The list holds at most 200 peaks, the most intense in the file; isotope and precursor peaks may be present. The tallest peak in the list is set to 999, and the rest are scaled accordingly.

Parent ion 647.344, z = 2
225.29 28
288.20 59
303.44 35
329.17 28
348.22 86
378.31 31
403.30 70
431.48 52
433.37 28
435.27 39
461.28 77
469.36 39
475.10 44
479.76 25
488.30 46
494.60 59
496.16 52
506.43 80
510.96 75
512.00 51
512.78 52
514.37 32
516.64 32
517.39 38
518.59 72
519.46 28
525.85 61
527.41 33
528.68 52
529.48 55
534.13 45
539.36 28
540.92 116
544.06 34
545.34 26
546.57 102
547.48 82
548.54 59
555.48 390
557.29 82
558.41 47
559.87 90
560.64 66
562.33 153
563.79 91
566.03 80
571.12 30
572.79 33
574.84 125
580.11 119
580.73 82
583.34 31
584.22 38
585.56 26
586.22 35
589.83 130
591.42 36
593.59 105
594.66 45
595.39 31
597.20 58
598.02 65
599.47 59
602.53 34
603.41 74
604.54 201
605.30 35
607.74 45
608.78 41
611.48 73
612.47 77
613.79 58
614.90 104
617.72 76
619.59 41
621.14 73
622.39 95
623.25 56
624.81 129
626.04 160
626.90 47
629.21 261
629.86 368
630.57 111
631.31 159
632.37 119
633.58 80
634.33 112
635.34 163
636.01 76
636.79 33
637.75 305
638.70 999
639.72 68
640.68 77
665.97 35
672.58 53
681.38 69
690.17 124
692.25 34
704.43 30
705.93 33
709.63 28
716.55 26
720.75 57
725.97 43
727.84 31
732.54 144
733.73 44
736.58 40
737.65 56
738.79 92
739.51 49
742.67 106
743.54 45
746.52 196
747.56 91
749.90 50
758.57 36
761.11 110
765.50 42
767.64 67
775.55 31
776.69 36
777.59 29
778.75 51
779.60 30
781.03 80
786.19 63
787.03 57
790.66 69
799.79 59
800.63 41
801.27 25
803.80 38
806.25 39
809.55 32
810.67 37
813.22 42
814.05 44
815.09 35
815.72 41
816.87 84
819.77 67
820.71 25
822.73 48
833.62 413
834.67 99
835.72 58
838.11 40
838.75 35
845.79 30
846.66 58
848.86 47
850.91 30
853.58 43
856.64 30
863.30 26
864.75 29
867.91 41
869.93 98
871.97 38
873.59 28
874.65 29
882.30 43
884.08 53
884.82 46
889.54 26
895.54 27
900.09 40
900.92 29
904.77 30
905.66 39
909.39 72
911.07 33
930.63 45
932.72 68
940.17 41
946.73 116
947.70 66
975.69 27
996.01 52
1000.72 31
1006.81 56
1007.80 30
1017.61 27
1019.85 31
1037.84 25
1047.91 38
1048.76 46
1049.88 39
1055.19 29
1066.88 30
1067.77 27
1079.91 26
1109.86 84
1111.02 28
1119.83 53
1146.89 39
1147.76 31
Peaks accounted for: 348.22 is b3, 403.30 is y3, 517.39 is y4, 555.48 is y9++, 562.33 is b5, 604.54 is y5, 638.70 is p-H2O++, 732.54 is y6, 733.73 is y6 isotope, 833.62 is y7, 834.67 is y7 isotope, 946.73 is y8, 947.70 is y8 isotope, 1109.86 is y9, 1111.02 is y9 isotope
Proposed peptides: {"ALYLTQSNDLR": "99%"}
Calculated monoisotopic mass: 1292.6725 Da | Explained intensity: 21% | Neutral mass: 1292.673 Da

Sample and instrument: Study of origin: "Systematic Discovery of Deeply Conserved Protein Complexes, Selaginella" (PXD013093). Taxon: Selaginella moellendorffii. Sample details: run type: fraction series; material: green tissue; extract: native protein extract, size exclusion chromatography; fraction: SEC fraction 03. The protein sample was treated with trypsin for digestion. Which instrument? Orbitrap Fusion Lumos. MS2 resolution: low (0.5 m/z tolerance).